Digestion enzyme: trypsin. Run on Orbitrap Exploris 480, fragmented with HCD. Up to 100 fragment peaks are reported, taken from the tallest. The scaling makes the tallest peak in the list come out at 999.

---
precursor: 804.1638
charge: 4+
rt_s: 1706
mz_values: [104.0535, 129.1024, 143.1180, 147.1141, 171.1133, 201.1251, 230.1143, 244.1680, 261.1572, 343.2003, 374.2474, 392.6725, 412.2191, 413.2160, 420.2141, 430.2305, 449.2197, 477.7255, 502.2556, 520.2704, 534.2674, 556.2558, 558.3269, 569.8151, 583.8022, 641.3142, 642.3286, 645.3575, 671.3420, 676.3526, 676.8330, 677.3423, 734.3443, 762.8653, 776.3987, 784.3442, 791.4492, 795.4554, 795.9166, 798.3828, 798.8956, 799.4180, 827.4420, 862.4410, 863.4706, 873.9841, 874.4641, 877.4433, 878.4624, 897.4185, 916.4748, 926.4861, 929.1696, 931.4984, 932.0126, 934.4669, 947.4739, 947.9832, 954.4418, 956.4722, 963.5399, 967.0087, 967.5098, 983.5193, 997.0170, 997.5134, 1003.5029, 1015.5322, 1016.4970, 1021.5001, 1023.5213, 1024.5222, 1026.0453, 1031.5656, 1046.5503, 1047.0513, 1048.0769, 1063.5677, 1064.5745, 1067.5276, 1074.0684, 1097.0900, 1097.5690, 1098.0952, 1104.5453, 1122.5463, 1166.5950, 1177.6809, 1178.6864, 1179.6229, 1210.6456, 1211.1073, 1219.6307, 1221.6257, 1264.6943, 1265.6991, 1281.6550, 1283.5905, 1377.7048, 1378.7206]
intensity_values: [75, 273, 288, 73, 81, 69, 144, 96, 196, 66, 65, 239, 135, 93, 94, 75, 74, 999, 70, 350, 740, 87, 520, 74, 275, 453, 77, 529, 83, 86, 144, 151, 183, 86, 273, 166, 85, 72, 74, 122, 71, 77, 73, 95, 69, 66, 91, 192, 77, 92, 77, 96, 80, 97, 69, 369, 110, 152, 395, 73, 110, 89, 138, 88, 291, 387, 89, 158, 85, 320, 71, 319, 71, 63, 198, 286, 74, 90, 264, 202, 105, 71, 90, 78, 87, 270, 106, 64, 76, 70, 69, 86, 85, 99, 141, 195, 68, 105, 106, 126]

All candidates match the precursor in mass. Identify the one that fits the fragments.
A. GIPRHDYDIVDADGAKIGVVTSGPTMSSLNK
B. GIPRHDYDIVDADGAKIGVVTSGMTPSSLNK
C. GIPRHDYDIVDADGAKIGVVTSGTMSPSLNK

Choice C, GIPRHDYDIVDADGAKIGVVTSGTMSPSLNK. Matching b and y ions: 31 for A, 32 for B and 35 for C.

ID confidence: 0.99
Ions assigned: y1 (147.1141) | y2 (261.1572) | y5 (558.3269) | y6 (645.3575) | y7 (776.3987) | y8 (877.4433) | y9 (934.4669) | y10 (1021.5001) | y11 (1122.5463) | y12 (1221.6257) | y14 (1377.7048) | y18^2+ (873.9841) | y19^2+ (931.4984) | y20^2+ (967.0087) | y21^2+ (1024.5222) | y22^2+ (1074.0684) | b2 (171.1133) | b6 (676.3526) | b7^2+ (420.2141) | b8 (954.4418) | b8^2+ (477.7255) | b9 (1067.5276) | b9^2+ (534.2674) | b10 (1166.5950) | b10^2+ (583.8022) | b11^2+ (641.3142) | b12^2+ (676.8330) | b13^2+ (734.3443) | b14^2+ (762.8653) | b15^2+ (798.3828) | b18^2+ (947.4739) | b19^2+ (997.0170) | b20^2+ (1046.5503) | b21^2+ (1097.0900) | b24^2+ (1219.6307) | y1-18 (129.1024) | y10-18 (1003.5029) | y10-18^2+ (502.2556) | y11-18 (1104.5453) | y21-18^2+ (1015.5322) | b24-17^2+ (1211.1073) | a2 (143.1180) | internal-VT (201.1251) | internal-PSLN (412.2191) | internal-PRHDYD (784.3442) | imm M (104.0535) | b18^2+ 13C (947.9832) | y20^2+ 13C (967.5098) | b19^2+ 13C (997.5134) | b20^2+ 13C (1047.0513)